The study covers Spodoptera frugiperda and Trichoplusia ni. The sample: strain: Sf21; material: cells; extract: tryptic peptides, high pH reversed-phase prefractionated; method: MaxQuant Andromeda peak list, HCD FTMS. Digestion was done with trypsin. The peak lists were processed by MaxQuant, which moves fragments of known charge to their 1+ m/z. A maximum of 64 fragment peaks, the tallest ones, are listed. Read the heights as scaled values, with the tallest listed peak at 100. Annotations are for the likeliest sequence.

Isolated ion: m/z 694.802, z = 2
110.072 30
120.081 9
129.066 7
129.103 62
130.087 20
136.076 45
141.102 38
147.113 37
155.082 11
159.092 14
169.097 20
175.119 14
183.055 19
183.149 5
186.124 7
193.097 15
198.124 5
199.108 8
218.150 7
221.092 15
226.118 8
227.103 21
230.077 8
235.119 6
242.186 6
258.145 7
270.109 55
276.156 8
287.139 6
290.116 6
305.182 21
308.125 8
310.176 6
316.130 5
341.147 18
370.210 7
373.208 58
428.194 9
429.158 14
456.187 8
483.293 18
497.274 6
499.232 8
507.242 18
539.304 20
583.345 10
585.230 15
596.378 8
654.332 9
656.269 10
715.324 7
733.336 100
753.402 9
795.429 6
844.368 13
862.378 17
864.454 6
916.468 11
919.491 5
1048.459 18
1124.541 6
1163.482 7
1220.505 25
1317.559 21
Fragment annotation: 147.113 [y1 +K] | 218.150 [y2 +A] | 305.182 [y3 +S] | 507.242 [y5 +SD] | 733.336 [y7 +PE] | 862.378 [y8 +E] | 1048.459 [y9 +W] | 1163.482 [y10 +D] | 1220.505 [y11 +G] | 1317.559 [y12 +P] | 169.097 [b2 +AP] | 226.118 [b3 +G] | 341.147 [b4 +D] | 656.269 [b6 +WE] | 129.103 [y1-H2O] | 130.087 [y1-NH3] | 715.324 [y7-H2O] | 844.368 [y8-H2O] | 141.102 [a2] | 198.124 [a3] | 155.082 [PG internal] | 199.108 [EP-CO internal] | 227.103 [EP internal] | 270.109 [PGD internal] | 316.130 [WE internal] | 456.187 [PGDW internal] | 585.230 [PGDWE internal] | 159.092 [immonium W]
Interpretation: APGDWEPESDSAK [firm, 99%]
Modifications: none
Formula: C59H85N15O24
Matched intensity: 58%
Bonds covered: 10 of 12
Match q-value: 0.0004
Species: Spodoptera frugiperda
Neutral mass: 1387.589 Da
Stretches of unproven order: P7-E8, S9-D10